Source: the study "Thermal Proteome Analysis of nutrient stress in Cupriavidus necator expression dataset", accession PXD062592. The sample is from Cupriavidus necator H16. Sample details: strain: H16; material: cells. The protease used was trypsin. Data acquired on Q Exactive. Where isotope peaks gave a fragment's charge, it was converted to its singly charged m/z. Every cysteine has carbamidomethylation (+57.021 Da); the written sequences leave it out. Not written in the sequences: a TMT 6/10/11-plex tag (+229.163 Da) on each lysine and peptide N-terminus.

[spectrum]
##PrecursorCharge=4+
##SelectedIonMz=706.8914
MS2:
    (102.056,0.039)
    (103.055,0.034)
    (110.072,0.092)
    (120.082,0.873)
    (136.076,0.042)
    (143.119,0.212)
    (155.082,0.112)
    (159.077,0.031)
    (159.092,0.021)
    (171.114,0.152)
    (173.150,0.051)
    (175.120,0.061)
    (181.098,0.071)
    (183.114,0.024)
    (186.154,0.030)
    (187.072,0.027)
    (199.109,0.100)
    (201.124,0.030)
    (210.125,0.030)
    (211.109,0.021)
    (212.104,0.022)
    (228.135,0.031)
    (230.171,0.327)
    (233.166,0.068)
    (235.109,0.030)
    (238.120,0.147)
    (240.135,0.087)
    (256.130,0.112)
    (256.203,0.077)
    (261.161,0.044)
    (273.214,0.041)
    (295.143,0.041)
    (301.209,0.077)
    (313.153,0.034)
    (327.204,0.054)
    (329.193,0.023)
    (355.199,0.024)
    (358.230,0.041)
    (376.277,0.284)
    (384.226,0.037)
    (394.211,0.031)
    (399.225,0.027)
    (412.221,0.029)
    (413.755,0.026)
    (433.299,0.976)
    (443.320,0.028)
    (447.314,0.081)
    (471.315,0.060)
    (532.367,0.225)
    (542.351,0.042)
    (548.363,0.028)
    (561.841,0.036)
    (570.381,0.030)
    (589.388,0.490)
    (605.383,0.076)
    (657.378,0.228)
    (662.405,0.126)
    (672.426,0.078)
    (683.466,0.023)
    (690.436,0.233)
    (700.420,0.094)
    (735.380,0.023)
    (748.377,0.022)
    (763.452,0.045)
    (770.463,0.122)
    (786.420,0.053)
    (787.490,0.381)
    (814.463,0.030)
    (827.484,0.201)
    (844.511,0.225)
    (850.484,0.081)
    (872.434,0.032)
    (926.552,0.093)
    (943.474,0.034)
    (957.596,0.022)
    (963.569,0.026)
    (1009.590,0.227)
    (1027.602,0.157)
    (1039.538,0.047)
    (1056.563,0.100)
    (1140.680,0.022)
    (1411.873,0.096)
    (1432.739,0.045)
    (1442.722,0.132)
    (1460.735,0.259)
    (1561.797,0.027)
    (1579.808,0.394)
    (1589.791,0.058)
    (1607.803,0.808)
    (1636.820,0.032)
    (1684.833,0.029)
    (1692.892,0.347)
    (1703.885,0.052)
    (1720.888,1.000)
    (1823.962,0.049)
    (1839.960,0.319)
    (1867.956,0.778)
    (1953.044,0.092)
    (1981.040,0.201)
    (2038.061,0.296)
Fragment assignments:
376.277  y1 +K
433.299  y2 +G
532.367  y3 +V
589.388  y4 +G
690.436  y5 +T
787.490  y6 +P
844.511  y7 +G
957.596  y8 +L
301.209  b1 +A
358.230  b2 +G
471.315  b3 +L
542.351  b4 +A
657.378  b5 +D
786.420  b6 +E
1056.563  b8 +NR
1460.735  b12
1607.803  b13 +F
1720.888  b14 +L
1867.956  b15 +F
1981.040  b16 +L
2038.061  b17 +G
672.426  y5-H2O
770.463  y6-NH3
827.484  y7-NH3
413.755  y7-H2O++
1039.538  b8-NH3
1442.722  b12-H2O
1589.791  b13-H2O
273.214  a1
443.320  a3
1432.739  a12
1579.808  a13
1692.892  a14
1839.960  a15
1953.044  a16
143.119  internal GL-CO
155.082  internal GP
159.077  internal TG
171.114  internal GL
181.098  internal PT-H2O
187.072  internal AD
199.109  internal PT
233.166  internal FL-CO
235.109  internal SF
238.120  internal GPT-H2O
256.130  internal GPT
261.161  internal FL
313.153  internal GPTG
355.199  internal PTGV
412.221  internal PTGVG
102.056  E immonium
120.082  F immonium
136.076  Y immonium
230.171  tag ion
Likeliest peptide: AGLADENRPYGSFLFLGPTGVGK, probability 99%
Elemental formula: C124[13C]8H204N30[15N]2O36; Calculated monoisotopic mass: 2823.5325 Da; Bond coverage: 18 of 22; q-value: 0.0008; Protein match: Chaperone protein ClpB (clpB1, Q0K9H5); Protein's organism: Cupriavidus necator; Precursor neutral mass: 2823.536 Da; Stretches of unproven order: N7-R8, P9-S12